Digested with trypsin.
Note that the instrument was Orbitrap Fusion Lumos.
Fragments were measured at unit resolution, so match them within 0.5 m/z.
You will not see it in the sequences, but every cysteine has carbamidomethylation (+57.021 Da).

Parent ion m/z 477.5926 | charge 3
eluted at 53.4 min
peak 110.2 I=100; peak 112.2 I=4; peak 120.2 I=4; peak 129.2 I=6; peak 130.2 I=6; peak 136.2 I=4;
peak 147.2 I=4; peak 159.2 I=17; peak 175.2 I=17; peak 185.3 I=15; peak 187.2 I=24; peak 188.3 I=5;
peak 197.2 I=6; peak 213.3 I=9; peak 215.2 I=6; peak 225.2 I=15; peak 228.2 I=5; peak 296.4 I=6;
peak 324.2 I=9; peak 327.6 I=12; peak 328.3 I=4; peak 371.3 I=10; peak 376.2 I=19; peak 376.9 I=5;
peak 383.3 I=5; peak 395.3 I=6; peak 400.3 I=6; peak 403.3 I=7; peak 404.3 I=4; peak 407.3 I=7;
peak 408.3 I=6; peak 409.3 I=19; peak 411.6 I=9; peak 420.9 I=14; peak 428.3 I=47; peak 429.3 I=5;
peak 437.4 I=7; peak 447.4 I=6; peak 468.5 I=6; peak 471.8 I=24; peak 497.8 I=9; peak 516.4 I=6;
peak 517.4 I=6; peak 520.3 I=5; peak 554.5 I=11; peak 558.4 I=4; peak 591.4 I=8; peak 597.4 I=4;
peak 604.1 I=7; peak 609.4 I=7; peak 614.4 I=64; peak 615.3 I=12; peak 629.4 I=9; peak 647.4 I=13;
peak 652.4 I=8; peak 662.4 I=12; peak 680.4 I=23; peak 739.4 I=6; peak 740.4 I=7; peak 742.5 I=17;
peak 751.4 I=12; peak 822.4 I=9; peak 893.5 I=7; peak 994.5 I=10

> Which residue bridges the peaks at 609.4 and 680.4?
The gap equals 71.0 and corresponds to alanine (A), which has a residue mass of 71.0.

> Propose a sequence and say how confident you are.
1) HSVLTAAHWGPVR	0.99

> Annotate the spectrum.
110.2: immonium H; 159.2: immonium W; 175.2: y1; 197.2: a2; 225.2: b2; 324.2: b3; 371.3: y3; 376.2: y6++; 409.3: b8++ or a4; 428.3: y4; 429.3: y4 isotope; 437.4: b4; 447.4: y8++; 471.8: p-H2O+++; 497.8: y9++; 520.3: b5-H2O; 554.5: y10++; 591.4: b6-H2O; 597.4: y5-NH3; 604.1: y11++; 609.4: b6; 614.4: y5; 615.3: y5 isotope; 647.4: y12++; 662.4: b7-H2O; 680.4: b7; 751.4: y6; 822.4: y7; 893.5: y8; 994.5: y9

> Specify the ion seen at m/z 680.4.
Ion: b7. m/z: 680.4. Corresponds to the first 7 residues (HSVLTAA), charge 1+.

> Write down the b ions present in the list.
b2, b3, b4, b6 and b7.

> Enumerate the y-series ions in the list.
y1, y3, y4, y5, y6, y7, y8, y9, y10, y11 and y12.